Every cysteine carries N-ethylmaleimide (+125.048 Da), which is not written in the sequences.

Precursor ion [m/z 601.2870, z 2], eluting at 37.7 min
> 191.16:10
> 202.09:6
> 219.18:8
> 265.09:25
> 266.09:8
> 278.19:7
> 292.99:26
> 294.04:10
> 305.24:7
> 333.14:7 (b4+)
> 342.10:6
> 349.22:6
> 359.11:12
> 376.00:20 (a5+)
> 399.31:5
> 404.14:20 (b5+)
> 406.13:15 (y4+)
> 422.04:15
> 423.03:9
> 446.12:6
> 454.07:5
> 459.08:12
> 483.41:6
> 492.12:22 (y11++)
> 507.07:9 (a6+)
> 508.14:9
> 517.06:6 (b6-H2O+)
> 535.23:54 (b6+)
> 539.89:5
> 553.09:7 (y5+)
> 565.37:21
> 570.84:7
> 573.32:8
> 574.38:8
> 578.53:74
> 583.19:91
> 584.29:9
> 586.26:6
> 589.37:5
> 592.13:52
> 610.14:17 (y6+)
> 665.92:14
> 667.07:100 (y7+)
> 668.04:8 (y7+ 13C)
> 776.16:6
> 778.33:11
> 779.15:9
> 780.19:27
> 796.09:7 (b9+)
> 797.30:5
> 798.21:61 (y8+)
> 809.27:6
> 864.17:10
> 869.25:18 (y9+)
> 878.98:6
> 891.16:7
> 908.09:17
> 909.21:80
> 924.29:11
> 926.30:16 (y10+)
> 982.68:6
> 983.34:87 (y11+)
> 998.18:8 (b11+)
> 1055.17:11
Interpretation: AFGGAMGGFTTGK
Assignment confidence: 0.99
Also possible: none found
Matched intensity: 40%; Bond coverage: 9 of 12; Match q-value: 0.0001

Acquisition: Enzyme: trypsin. Acquisition: CID on Orbitrap Fusion Lumos. MS2 resolution: low (0.5 m/z tolerance).